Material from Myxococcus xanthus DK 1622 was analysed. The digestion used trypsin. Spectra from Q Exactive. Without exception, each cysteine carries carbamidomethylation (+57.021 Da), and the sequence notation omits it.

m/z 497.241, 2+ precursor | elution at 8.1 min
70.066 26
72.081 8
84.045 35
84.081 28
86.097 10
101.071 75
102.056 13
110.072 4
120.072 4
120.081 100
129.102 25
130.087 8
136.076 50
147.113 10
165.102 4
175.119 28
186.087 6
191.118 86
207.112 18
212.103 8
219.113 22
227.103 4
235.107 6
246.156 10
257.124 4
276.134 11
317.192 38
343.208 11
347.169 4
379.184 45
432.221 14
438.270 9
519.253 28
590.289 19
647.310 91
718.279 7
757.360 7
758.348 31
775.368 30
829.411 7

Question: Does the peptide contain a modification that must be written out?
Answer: No, nothing to report.

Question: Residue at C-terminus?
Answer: It is arginine (R).

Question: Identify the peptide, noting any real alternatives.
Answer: AFQGASDAAR
Match confidence: secure, 99%

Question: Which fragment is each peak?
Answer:
- 175.119: y1
- 246.156: y2
- 317.192: y3
- 432.221: y4
- 519.253: y5
- 590.289: y6
- 647.310: y7
- 775.368: y8
- 219.113: b2
- 347.169: b3
- 757.360: y8-H2O
- 758.348: y8-NH3
- 379.184: y8-H2O^2
- 191.118: a2
- 186.087: int QG
- 257.124: int QGA
- 276.134: int FQ
- 84.045: Q-NH3 immonium
- 101.071: Q immonium
- 120.081: F immonium

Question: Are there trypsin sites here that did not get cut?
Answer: Count: 0.

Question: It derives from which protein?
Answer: Lantibiotic biosynthesis protein dehydration domain-containing protein (MXAN_0544, Q1DEW0), residues 86 to 95.